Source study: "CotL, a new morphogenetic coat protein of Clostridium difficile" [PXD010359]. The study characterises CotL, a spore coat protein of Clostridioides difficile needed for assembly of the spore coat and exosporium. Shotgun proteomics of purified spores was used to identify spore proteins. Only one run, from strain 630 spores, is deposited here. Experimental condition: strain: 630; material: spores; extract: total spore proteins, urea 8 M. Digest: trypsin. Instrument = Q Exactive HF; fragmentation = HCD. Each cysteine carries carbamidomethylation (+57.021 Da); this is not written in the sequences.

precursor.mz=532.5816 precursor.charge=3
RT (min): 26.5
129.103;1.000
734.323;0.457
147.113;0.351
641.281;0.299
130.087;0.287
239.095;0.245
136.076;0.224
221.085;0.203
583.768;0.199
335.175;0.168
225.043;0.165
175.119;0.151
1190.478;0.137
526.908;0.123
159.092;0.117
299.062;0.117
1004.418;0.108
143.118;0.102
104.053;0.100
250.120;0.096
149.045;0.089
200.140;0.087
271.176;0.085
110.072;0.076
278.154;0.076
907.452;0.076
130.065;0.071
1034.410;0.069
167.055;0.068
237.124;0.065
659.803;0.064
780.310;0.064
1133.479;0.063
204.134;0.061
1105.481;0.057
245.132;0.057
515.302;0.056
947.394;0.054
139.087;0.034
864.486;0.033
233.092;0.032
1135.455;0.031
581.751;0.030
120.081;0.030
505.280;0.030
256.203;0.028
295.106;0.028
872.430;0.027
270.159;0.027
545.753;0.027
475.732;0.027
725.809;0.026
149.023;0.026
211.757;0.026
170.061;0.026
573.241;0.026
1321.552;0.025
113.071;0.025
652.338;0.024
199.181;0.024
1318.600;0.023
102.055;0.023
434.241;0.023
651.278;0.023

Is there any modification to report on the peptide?
No.

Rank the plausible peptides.
KWDTDRCEAVGMK (very high)

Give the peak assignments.
129.103 -> y1-H2O, 734.323 -> y12++, 147.113 -> y1, 641.281 -> y11++, 130.087 -> y1-NH3, 583.768 -> y10++, 335.175 -> y3, 526.908 -> precursor-NH3+++, 159.092 -> immonium W, 104.053 -> immonium M, 278.154 -> y2, 659.803 -> b11++, 581.751 -> b9++, 505.280 -> y5, 475.732 -> y8++, 725.809 -> y12-NH3++, 573.241 -> b9-NH3++, 1318.600 -> b11, 102.055 -> immonium E, 434.241 -> y4, 651.278 -> b11-NH3++

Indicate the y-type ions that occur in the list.
y1, y2, y3, y4, y5, y8, y10, y11 and y12.